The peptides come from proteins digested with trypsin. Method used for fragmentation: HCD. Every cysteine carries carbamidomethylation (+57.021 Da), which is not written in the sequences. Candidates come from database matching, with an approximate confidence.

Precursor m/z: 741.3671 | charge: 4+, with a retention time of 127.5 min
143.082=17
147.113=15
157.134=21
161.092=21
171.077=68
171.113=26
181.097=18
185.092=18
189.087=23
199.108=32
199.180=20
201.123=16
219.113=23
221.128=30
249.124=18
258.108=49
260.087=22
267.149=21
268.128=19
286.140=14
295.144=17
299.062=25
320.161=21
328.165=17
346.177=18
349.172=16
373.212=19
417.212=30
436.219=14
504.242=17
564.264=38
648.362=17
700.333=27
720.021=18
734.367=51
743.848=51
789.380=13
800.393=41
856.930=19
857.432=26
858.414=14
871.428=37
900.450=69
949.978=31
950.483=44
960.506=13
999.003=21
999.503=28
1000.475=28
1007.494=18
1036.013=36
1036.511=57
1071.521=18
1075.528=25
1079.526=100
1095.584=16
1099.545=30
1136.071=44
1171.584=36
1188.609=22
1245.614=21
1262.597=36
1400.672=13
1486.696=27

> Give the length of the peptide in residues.
Its length is 28 residues.

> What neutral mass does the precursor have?
The neutral mass is 2961.439 Da, from (m/z − 1.00728) × 4.

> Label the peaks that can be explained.
147.113,y1 +K
349.172,y3 +SD
564.264,y5 +SQ
734.367,y7 +GL
871.428,y8 +H
436.219,y8++
1000.475,y9 +E
1099.545,y10 +V
1262.597,y11 +Y
700.333,y12++ +H
1486.696,y13 +S
743.848,y13++
800.393,y14++ +L
856.930,y15++ +L
900.450,y16++ +S
949.978,y17++ +V
1007.494,y18++ +D
1036.013,y19++ +G
1079.526,y20++ +S
720.021,y20+++
1136.071,y21++ +L
1171.584,y22++ +A
189.087,b2 +ST
171.077,b2-H2O
258.108,b3-H2O
161.092,a2
171.113,internal GL
181.097,internal PT-H2O
185.092,internal SP
199.108,internal PT
201.123,internal LS
219.113,internal FA
221.128,internal TF-CO
249.124,internal TF
260.087,internal SGD
268.128,internal TSP-H2O
286.140,internal TSP
320.161,internal TFA
328.165,internal PTF-H2O
346.177,internal PTF
417.212,internal PTFA
857.432,y15++ isotope
950.483,y17++ isotope
1036.511,y19++ isotope

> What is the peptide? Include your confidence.
STSPTFALSGDVSLLSHYVEHGLSQSDK - almost certain, 99%